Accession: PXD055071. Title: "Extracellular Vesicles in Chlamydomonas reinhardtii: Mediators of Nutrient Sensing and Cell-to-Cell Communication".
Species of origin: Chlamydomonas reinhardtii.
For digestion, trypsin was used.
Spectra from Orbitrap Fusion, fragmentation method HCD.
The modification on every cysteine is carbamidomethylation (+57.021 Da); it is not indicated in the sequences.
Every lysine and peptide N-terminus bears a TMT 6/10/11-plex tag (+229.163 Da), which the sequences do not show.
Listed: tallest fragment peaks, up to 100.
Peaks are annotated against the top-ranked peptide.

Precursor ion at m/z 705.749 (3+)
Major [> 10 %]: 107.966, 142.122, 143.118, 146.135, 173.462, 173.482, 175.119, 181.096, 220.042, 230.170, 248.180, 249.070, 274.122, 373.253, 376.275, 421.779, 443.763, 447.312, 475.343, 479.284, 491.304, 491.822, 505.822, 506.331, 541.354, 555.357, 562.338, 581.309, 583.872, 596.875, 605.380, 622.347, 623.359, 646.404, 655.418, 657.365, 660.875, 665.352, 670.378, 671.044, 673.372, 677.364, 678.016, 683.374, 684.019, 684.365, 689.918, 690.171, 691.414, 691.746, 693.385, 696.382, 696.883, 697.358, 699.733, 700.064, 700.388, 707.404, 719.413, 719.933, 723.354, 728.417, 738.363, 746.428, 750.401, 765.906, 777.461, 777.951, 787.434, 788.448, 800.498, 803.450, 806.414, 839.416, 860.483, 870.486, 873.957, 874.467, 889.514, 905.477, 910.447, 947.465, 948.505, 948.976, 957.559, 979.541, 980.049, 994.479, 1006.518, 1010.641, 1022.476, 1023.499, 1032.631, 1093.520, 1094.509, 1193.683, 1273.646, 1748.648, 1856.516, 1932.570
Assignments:
230.170 → tag ion
373.253 → b3++
376.275 → y1
421.779 → b4++
491.304 → y2
505.822 → b6++
555.357 → b7++
562.338 → y3
596.875 → b8-H2O++
646.404 → b9-H2O++
655.418 → b9++
677.364 → y4
699.733 → prec-H2O+++
700.064 → prec-NH3+++
719.933 → b10++
777.461 → b11++
806.414 → y5
870.486 → b13++
905.477 → y6
1006.518 → y7
1010.641 → b6
Call: KTGPPAVTVEDADK
Est. probability: 99%
Modifications: only the fixed ones | Explained intensity: 30% | Bonds covered: 10 of 13 | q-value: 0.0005 | Protein: Protein disulfide-isomerase (PDI, O48949) | Taxon: Chlamydomonas reinhardtii | Residues the ladder does not order: K1-G3, P5-A6